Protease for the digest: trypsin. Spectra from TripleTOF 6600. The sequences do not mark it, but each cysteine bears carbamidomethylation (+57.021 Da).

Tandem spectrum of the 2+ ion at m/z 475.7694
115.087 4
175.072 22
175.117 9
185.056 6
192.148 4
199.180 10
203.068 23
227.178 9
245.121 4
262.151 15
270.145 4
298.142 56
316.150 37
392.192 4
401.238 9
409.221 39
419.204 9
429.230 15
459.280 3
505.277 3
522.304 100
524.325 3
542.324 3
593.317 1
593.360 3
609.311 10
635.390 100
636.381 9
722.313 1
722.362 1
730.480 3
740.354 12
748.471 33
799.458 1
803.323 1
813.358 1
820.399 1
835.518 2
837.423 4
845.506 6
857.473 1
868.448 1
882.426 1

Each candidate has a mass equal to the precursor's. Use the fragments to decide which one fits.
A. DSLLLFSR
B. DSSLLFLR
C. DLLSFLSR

Option A: DSLLLFSR.

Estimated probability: 99%
Ion assignments: 522.304 = y4, 635.390 = y5, 298.142 = b3-H2O, 409.221 = y3, 316.150 = b3, 748.471 = y6, 203.068 = b2, 175.072 = a2, 262.151 = y2, 429.230 = b4, 199.180 = int. LL-CO, 175.117 = y1, 227.178 = int. LL, 401.238 = a4, 185.056 = b2-H2O, 245.121 = y2-NH3, 392.192 = y3-NH3, 505.277 = y4-NH3, 542.324 = b5, 835.518 = y7